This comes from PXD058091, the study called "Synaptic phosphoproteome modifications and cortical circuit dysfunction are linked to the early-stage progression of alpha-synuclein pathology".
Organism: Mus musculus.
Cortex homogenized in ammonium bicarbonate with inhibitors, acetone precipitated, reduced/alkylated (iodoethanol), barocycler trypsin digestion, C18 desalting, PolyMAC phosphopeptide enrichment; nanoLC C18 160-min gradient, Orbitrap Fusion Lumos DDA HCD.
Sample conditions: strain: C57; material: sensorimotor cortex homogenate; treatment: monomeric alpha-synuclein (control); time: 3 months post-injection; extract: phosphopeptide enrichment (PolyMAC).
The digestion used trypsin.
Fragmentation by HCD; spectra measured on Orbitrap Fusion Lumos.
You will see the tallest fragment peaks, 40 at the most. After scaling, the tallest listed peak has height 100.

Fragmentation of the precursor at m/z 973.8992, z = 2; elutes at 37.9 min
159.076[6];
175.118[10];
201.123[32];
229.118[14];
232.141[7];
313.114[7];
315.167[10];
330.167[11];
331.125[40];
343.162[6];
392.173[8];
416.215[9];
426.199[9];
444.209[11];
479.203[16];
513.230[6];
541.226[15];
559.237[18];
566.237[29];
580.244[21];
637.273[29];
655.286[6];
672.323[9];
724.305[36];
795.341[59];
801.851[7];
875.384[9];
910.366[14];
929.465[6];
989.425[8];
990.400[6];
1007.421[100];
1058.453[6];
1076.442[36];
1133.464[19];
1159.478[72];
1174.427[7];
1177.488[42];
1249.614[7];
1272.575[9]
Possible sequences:
  DLTGGDLTS(+79.97)PDASASSC(+57.02)GR, probability 99%
Mods: phosphorylation on S9 and carbamidomethylation on C17; Elemental formula: C72H120N23O36PS; Precursor error: +5.8 ppm; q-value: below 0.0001; Species: Mus musculus; Measured neutral mass: 1945.784 Da; Order not shown by the fragments: D1-L2
Assigned peaks: 159.076: internal-TG, 175.118: y1+, 201.123: a2+, 229.118: b2+, 232.141: y2+, 330.167: b3+, 331.125: internal-TGGD, 343.162: internal-GGDL, 392.173: y3+, 416.215: a5+, 426.199: b5-H2O+, 444.209: b5+, 479.203: y4+, 541.226: b6-H2O+, 559.237: b6+, 566.237: y5+, 637.273: y6+, 672.323: b7+, 724.305: y7+, 795.341: y8+, 910.366: y9+, 990.400: y10-NH3+, 1007.421: y10+, 1076.442: y11-H3PO4+, 1174.427: y11+, 1177.488: y12-H3PO4+